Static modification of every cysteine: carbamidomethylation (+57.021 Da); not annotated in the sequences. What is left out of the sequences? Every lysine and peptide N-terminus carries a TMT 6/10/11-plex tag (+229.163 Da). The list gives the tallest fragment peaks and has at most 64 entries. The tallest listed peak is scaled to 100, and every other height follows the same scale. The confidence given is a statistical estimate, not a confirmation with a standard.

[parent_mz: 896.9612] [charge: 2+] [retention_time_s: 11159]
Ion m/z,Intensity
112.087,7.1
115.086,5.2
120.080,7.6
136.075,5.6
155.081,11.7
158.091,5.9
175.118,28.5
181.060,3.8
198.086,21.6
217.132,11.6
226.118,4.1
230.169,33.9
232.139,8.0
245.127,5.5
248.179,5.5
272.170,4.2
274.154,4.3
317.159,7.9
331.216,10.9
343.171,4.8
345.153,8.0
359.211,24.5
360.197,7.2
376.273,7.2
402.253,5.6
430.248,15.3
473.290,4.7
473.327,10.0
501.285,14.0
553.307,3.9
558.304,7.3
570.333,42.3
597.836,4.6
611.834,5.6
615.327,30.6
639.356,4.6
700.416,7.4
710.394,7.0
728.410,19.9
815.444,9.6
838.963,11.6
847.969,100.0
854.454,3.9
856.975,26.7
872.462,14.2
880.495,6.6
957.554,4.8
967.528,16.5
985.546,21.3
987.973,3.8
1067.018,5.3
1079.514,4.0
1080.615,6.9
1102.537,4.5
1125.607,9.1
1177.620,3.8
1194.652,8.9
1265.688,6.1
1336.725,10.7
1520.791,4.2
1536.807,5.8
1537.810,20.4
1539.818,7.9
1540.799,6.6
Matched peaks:
y1 +R	175.118
y2 +G	232.139
y3 +Q	360.197
y5 +PL	570.333
b1 +E	359.211
b2 +A	430.248
b3 +A	501.285
b4 +N	615.327
b5 +I	728.410
b6 +S	815.444
b7 +G	872.462
b8 +L	985.546
y1-NH3	158.091
y3-NH3	343.171
y5-NH3	553.307
y6-H3PO4	639.356
y9-H3PO4	880.495
y11-H3PO4	1080.615
y12-H3PO4	1194.652
y12-H3PO4++	597.836
y13-H3PO4	1265.688
y14-H3PO4	1336.725
b5-H2O	710.394
b7-H2O	854.454
b8-H2O	967.528
b10-H3PO4	1125.607
a1	331.216
a2	402.253
a5	700.416
a8	957.554
prec-H3PO4++	847.969
immonium R-NH3	112.087
tag ion	230.169
Best candidate: EAANISGLAS(ph)PLQGR
Conf.: very strong
Modifications: phosphorylation on S10 | Molecular formula: C70[13C]4H127N21[15N]O27P | Bond coverage: 12 of 14 | Species: Chlamydomonas reinhardtii

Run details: Derived from Chlamydomonas reinhardtii. Sample details: method: TMT 6-plex, Q Exactive Plus. Protease for the digest: trypsin. Fragmentation used: HCD.